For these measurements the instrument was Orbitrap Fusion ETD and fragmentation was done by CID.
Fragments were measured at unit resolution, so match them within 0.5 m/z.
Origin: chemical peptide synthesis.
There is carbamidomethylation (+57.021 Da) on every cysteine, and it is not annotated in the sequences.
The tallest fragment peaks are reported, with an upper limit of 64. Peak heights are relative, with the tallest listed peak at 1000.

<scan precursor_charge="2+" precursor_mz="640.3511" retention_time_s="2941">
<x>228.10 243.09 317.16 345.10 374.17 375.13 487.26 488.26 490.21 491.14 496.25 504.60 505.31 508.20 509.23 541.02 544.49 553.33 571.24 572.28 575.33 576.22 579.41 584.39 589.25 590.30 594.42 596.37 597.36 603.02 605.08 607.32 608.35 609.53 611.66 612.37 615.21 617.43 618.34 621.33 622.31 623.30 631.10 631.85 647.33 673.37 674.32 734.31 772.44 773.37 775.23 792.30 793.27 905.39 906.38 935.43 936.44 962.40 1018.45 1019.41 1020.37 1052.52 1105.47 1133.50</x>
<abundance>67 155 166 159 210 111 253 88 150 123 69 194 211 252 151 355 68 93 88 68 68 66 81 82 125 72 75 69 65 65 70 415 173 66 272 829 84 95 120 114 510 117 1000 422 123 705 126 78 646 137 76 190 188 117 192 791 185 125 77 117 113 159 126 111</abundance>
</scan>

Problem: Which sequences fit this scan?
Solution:
#1 SSGLYVWINLK, very likely

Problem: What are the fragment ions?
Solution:
243.09: y2-NH3
317.16: a4
345.10: b4
374.17: y3
487.26: y4
488.26: y4 iso1
490.21: b5-H2O
508.20: b5
553.33: y9^2
589.25: b6-H2O
607.32: b6
608.35: b6 iso1
631.10: precursor-H2O^2
673.37: y5
674.32: y5 iso1
772.44: y6
773.37: y6 iso1
775.23: b7-H2O
906.38: b8
935.43: y7
936.44: y7 iso1
1105.47: y9 or a10
1133.50: b10

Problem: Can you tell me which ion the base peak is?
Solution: It is precursor-H2O^2 at m/z 631.10: the whole peptide after loss of water.

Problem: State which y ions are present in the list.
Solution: y3, y4, y5, y6, y7 and y9.